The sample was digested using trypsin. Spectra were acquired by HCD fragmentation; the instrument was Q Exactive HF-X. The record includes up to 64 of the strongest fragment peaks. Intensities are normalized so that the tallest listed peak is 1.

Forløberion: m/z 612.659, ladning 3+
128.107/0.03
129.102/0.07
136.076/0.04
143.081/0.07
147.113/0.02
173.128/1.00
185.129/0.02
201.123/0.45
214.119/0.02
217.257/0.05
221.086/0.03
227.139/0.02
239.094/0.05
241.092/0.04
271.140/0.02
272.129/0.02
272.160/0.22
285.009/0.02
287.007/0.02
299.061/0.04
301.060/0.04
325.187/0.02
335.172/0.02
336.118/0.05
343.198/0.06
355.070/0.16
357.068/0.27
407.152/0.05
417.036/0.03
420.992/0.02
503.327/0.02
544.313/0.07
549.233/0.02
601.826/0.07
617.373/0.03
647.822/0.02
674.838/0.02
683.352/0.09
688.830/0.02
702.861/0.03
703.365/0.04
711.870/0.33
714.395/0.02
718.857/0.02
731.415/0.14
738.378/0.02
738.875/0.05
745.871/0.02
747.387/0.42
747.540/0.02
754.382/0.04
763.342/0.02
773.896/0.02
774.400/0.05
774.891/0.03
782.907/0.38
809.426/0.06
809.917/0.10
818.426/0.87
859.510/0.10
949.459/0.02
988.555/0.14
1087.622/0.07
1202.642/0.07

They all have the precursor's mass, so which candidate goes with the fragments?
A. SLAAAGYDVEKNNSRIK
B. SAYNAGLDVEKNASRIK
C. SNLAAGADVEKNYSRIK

Select A (SLAAAGYDVEKNNSRIK). Number of matched b and y ions: 17 for A, 2 for B and 2 for C.

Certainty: 99%
Interpreted peaks:
147.113  y1
503.327  y4
617.373  y5
731.415  y6
859.510  y7
988.555  y8
1087.622  y9
544.313  y9²⁺
1202.642  y10
601.826  y10²⁺
711.870  y12²⁺
747.387  y13²⁺
782.907  y14²⁺
818.426  y15²⁺
201.123  b2
272.160  b3
343.198  b4
129.102  y1-H2O
714.395  y6-NH3
702.861  y12-H2O²⁺
738.378  y13-H2O²⁺
738.875  y13-NH3²⁺
773.896  y14-H2O²⁺
774.400  y14-NH3²⁺
809.426  y15-H2O²⁺
809.917  y15-NH3²⁺
325.187  b4-H2O
173.128  a2
143.081  int AA
185.129  int LA
214.119  int AAA
271.140  int AAAG
336.118  int GYD
136.076  immonium Y
703.365  y12-H2O²⁺ M+1